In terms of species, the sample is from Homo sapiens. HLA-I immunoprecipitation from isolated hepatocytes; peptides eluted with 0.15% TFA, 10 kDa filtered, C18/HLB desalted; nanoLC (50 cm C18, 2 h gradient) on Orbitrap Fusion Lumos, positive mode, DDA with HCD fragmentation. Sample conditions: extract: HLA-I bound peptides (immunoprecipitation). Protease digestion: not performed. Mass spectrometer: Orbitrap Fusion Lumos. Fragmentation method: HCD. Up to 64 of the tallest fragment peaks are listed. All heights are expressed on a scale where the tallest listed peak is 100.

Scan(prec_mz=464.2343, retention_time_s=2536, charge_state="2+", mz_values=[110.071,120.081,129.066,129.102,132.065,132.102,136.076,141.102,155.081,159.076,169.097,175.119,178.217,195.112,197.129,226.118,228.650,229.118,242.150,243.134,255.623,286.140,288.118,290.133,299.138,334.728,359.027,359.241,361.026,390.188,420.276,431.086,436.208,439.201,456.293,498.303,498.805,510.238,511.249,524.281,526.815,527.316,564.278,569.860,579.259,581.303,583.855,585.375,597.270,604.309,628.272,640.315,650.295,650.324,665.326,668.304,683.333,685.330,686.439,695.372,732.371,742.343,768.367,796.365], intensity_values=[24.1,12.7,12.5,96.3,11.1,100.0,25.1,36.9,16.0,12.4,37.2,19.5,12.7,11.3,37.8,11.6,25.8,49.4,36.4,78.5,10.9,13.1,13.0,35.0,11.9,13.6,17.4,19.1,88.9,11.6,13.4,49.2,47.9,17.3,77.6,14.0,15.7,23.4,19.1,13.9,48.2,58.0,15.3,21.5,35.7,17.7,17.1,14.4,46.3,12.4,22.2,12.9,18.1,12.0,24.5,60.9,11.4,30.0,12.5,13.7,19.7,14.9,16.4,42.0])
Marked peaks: y(1) +L 132.102, b(2) +AP 169.097, b(5) +PPM[Oxidation] 510.238, b(6) +S 597.270, b(7) +A 668.304, b(8) +Q 796.365, y(2)-18 242.150, y(2)-17 243.134, y(7)-64 695.372, y(7)-17 742.343, b(6)-18 579.259, b(7)-64 604.309, b(7)-18 650.295, b(8)-64 732.371, a(2) 141.102, a(7) 640.315, a(8) 768.367, PPPM[Oxidation] internal 439.201, PPM[Oxidation]SAQ internal 628.272
Proposed peptides:
* APPPM[Oxidation]SAQL [firm]
Molecular formula: C40H66N10O13S; Precursor mass error: +1.0 ppm; Matched intensity: 36%; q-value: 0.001; Taxon: Homo sapiens; Precursor neutral mass: 926.454 Da